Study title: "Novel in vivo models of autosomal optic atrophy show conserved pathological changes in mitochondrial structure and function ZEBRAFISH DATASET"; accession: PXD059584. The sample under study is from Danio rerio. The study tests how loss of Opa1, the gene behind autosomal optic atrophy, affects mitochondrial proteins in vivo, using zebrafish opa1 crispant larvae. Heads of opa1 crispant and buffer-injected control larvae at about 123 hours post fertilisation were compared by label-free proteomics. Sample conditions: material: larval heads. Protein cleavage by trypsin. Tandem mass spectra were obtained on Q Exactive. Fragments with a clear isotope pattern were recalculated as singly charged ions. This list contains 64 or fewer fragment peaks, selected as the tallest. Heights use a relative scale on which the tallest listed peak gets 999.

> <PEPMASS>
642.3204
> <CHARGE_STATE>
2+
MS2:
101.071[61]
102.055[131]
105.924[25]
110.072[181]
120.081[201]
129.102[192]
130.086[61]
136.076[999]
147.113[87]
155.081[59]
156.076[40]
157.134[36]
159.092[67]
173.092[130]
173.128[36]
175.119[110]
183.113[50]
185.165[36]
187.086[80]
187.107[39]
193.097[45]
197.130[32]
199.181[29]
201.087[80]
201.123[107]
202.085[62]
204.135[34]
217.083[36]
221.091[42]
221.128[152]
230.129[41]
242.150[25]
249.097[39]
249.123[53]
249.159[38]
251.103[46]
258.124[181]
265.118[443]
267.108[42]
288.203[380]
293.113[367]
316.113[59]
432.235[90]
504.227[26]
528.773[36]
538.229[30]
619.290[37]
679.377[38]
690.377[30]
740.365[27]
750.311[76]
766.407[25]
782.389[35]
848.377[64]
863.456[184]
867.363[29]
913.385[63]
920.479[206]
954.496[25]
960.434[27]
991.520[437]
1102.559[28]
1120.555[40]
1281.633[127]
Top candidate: YEAGPSYIDLR
Probability correct: 0.90
Elemental formula: C58H86N14O19
Calculated monoisotopic mass: 1282.6194 Da
Mass error: +5.4 ppm
Matched intensity: 58%
Species: Danio rerio
Precursor neutral mass: 1282.626 Da
Residues the ladder does not order: Y7-D9
What each peak is: {"E immonium": 102.055, "Y immonium": 136.076, "internal-GP": 155.081, "internal-EA-CO": 173.092, "y(1)": 175.119, "internal-EA": 201.087, "internal-SY": 251.103, "a(2)": 265.118, "y(2)": 288.203, "b(2)": 293.113, "y(7)²⁺": 432.235, "y(5)": 679.377, "b(7)-H2O": 750.311, "y(6)": 766.407, "y(7)": 863.456, "y(8)": 920.479, "y(9)": 991.520, "y(10)-H2O": 1102.559, "y(10)": 1120.555}